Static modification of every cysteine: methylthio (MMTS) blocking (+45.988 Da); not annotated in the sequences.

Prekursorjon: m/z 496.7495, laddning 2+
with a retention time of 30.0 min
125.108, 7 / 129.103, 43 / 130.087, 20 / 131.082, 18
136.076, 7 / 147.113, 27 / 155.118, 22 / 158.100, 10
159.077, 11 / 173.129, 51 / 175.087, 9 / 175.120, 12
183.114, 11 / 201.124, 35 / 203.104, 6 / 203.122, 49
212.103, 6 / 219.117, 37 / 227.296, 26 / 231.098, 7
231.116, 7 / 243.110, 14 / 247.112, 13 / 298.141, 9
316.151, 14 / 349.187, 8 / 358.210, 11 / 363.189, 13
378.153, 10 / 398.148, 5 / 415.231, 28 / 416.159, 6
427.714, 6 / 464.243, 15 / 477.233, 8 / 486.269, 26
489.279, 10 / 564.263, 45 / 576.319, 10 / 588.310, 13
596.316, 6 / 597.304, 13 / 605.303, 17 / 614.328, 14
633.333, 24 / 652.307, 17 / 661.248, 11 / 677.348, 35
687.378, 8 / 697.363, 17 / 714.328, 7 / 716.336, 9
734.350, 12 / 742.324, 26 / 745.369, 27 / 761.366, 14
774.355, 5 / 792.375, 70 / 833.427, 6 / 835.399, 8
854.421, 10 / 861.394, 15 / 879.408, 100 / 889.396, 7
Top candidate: LSDLSNSEK
Estimated confidence: 0.99
Monoisotopic mass: 991.4822 Da | Bond coverage: 7 of 8 | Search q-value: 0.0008 | Observed mass: 991.484 Da
Peak annotations: y1-18 at 129.103; y1-17 at 130.087; y1 at 147.113; a2 at 173.129; b2-18 at 183.114; b2 at 201.124; b3-18 at 298.141; b3 at 316.151; y3 at 363.189; y4 at 477.233; y5 at 564.263; y6 at 677.348; y7 at 792.375; y8-18 at 861.394; y8 at 879.408

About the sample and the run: The sample analysed here came from Arabidopsis thaliana. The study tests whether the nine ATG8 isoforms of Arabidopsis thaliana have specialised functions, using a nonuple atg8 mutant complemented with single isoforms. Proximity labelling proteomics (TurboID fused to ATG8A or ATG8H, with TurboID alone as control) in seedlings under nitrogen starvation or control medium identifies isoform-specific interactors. Recorded for this sample: strain: Col-0; material: seedlings, 7-day-old; extract: streptavidin pull-down of biotinylated proteins, on-bead trypsin digest. For digestion, trypsin was used. Fragmentation was carried out by HCD, with Orbitrap Exploris 480 as the instrument.